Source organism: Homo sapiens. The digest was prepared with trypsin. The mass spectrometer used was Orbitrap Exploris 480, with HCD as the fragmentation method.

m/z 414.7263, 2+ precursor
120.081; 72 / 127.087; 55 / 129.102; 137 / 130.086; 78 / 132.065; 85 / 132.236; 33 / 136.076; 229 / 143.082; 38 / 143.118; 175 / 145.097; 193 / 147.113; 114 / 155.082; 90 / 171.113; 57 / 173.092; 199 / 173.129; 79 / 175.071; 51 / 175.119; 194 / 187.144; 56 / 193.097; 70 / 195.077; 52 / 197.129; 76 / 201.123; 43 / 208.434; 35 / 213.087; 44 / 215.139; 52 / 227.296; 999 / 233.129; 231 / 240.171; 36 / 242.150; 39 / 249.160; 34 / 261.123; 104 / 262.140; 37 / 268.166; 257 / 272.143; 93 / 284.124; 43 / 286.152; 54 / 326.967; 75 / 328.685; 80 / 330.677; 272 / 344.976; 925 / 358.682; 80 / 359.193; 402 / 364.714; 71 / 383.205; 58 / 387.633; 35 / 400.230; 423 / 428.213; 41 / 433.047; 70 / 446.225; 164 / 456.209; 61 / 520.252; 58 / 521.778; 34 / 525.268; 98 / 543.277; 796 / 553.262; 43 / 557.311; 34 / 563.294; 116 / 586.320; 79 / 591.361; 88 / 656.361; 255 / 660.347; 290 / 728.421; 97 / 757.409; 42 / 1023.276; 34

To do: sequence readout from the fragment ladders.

Neutral mass 827.438 Da (precursor m/z 414.7263, 2+).

For the y series, read from the C-terminus and start from water plus a proton (19.018):
y1 147.113: +128.095 = K
y2 262.140: +115.027 = D
y3 359.193: +97.053 = P
y4 446.225: +87.032 = S
y5 543.277: +97.052 = P
y6 656.361: +113.084 = L/I
y7 757.409: +101.048 = T
Taking the last y ion from MH+ leaves 71.04 = A

The matching sequence is ATLPSPDK, which has a calculated mass of 827.439 Da. The ladders do not distinguish L from I.

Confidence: 99%
Annotated peaks: 147.113 is y1; 262.140 is y2; 359.193 is y3; 446.225 is y4; 543.277 is y5; 272.143 is y5^2; 656.361 is y6; 328.685 is y6^2; 757.409 is y7; 173.092 is b2; 129.102 is y1-H2O; 130.086 is y1-NH3; 428.213 is y4-H2O; 525.268 is y5-H2O; 155.082 is b2-H2O; 268.166 is b3-H2O; 145.097 is a2